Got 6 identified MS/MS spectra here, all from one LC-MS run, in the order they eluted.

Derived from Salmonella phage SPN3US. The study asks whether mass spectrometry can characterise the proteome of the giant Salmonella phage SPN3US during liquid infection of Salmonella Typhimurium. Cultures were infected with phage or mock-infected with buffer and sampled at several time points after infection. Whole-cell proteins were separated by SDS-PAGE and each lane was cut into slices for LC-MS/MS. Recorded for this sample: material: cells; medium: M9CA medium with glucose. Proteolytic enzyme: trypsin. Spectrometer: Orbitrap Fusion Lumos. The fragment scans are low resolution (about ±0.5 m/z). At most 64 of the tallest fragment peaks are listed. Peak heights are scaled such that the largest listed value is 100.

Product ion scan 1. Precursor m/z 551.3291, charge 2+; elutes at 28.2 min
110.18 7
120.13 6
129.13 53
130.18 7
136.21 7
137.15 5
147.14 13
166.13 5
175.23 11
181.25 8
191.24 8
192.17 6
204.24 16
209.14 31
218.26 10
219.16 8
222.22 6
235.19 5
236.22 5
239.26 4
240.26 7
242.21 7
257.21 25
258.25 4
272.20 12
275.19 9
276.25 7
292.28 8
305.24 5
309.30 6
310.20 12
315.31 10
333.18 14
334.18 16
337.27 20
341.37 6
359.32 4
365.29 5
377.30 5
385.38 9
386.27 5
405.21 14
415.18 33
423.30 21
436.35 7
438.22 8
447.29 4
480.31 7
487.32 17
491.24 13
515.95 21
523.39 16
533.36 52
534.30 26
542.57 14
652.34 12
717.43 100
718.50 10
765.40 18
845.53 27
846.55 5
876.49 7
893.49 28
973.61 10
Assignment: KKKPAYNPR [99%]
Theoretical neutral mass: 1100.6455 Da
Matched intensity: 33%
Bond coverage: 6 of 8
Precursor neutral mass: 1100.644 Da
What each peak is:
ion	m/z
immonium Y	136.21
y1	175.23
b2-H2O	239.26
b2-NH3	240.26
b2	257.21
y2	272.20
y4++	275.19
b3	385.38
y7++	423.30
y8++	487.32
precursor-H2O++	542.57
y6	717.43
y6 M+1	718.50
y7	845.53
y7 M+1	846.55
y8	973.61

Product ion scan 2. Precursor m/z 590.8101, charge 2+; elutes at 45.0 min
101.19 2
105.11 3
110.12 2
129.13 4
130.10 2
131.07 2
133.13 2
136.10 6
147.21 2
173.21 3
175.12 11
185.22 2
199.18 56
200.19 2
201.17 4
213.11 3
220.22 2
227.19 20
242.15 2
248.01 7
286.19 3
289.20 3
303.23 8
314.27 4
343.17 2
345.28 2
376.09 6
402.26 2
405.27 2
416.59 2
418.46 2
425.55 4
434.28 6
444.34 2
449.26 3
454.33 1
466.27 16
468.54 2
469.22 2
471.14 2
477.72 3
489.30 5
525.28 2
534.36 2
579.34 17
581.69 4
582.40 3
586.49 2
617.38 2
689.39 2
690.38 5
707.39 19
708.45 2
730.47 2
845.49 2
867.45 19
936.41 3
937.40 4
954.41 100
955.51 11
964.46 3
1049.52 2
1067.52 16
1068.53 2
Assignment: ILSC(+57.02)QLYQR [99%]
Theoretical neutral mass: 1179.6070 Da
Matched intensity: 77%
Bond coverage: 8 of 8
Precursor neutral mass: 1179.606 Da
What each peak is:
ion	m/z
immonium Y	136.10
y1	175.12
a2	199.18
b2	227.19
y2	303.23
b3	314.27
y6++	434.28
y3-NH3	449.26
y3	466.27
y7++	477.72
y8-H2O++	525.28
y4	579.34
y5-H2O	689.39
y5-NH3	690.38
y5	707.39
y5 M+1	708.45
y6	867.45
y7-H2O	936.41
y7-NH3	937.40
y7	954.41
y7 M+1	955.51
y8	1067.52
y8 M+1	1068.53

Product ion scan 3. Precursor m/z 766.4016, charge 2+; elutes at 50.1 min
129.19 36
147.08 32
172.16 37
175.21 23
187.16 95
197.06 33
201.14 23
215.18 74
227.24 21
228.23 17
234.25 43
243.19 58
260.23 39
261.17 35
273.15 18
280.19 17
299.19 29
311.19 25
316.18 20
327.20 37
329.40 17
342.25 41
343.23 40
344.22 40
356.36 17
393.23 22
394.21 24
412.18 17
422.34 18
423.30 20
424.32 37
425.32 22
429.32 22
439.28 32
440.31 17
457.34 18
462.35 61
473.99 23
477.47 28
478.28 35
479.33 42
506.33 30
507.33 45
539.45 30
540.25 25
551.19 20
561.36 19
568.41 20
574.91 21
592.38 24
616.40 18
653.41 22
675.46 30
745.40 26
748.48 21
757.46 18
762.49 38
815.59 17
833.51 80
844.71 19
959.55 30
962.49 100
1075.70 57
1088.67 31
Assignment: LTNGALEASNVDLSK [99%]
Theoretical neutral mass: 1530.7890 Da
Matched intensity: 40%
Bond coverage: 11 of 14
Precursor neutral mass: 1530.789 Da
What each peak is:
ion	m/z
y1-H2O	129.19
y1	147.08
a2	187.16
b2	215.18
y2	234.25
b3-H2O	311.19
b3	329.40
a5	429.32
b5-H2O	439.28
b5	457.34
y4	462.35
y5	561.36
y6	675.46
y7-NH3	745.40
precursor-H2O++	757.46
y7	762.49
y8	833.51
y9	962.49
y10	1075.70

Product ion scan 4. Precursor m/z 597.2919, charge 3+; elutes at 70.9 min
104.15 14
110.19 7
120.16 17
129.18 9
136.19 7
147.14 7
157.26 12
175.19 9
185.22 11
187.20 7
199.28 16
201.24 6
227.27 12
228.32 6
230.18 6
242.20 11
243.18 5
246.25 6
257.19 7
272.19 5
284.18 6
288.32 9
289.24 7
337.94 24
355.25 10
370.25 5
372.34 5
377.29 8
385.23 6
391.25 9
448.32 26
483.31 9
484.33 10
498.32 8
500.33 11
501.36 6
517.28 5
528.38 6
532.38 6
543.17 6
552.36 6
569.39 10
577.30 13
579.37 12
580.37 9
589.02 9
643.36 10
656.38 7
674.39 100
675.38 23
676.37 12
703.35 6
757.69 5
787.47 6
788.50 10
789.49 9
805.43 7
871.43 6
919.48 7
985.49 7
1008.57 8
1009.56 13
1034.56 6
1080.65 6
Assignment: ILQQC(+57.02)LDNMPEGPFK [98%]
Theoretical neutral mass: 1788.8539 Da
Matched intensity: 54%
Bond coverage: 12 of 14
Precursor neutral mass: 1788.854 Da
What each peak is:
ion	m/z
immonium M	104.15
immonium F	120.16
y1-H2O	129.18
y1	147.14
a2	199.28
b2	227.27
b4++	242.20
y6++	337.94
b3	355.25
y3	391.25
y4	448.32
b4	483.31
b8-H2O++	484.33
y5	577.30
b5	643.36
y6-H2O	656.38
y6	674.39
y6 M+1	675.38
y7	805.43
b7	871.43
y8	919.48
b8	985.49
y9	1034.56

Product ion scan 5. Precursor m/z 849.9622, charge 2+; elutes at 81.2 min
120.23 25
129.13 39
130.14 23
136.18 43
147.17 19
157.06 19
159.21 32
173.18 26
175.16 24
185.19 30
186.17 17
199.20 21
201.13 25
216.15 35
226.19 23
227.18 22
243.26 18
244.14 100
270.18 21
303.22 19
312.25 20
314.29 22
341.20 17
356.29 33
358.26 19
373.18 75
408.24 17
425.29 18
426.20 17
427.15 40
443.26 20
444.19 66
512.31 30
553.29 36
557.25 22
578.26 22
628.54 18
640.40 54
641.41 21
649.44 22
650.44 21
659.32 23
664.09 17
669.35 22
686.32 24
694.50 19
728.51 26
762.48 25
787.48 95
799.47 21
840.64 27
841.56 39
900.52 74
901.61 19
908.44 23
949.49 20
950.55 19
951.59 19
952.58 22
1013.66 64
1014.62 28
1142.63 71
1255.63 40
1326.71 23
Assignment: NEEALELLFSHLRK [99%]
Theoretical neutral mass: 1697.9101 Da
Matched intensity: 57%
Bond coverage: 11 of 13
Precursor neutral mass: 1697.910 Da
What each peak is:
ion	m/z
immonium F	120.23
y1-H2O	129.13
y1	147.17
a2	216.15
b2-H2O	226.19
b2	244.14
y2	303.22
b3	373.18
b4-NH3	427.15
b4	444.19
y4	553.29
b5	557.25
y10++	628.54
y5	640.40
y5 M+1	641.41
y11++	664.09
b6-NH3	669.35
b6	686.32
y12++	728.51
y6	787.48
b7	799.47
y7	900.52
y7 M+1	901.61
y8	1013.66
y8 M+1	1014.62
y9	1142.63
y10	1255.63
y11	1326.71

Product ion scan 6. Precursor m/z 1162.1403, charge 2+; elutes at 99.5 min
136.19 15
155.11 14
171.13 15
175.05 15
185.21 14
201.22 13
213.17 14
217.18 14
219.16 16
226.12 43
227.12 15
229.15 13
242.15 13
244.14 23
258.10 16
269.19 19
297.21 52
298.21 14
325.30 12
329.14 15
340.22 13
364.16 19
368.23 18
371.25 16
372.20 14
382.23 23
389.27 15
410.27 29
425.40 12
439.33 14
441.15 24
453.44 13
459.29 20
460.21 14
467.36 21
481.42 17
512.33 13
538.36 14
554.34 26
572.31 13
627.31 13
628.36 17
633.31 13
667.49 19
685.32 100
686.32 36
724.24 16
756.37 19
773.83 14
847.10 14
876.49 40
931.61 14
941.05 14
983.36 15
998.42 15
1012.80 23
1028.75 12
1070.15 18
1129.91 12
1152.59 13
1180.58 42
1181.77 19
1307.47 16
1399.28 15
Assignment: IDITEPSVEETVQIINGLKPK [90%]
Theoretical neutral mass: 2322.2682 Da
Matched intensity: 18%
Bond coverage: 5 of 20
Precursor neutral mass: 2322.266 Da
What each peak is:
ion	m/z
a2	201.22
y2-H2O	226.12
b2	229.15
y2	244.14
y4-H2O	467.36
b5-H2O	554.34
b5	572.31
b7	756.37
y16++	876.49
y17++	941.05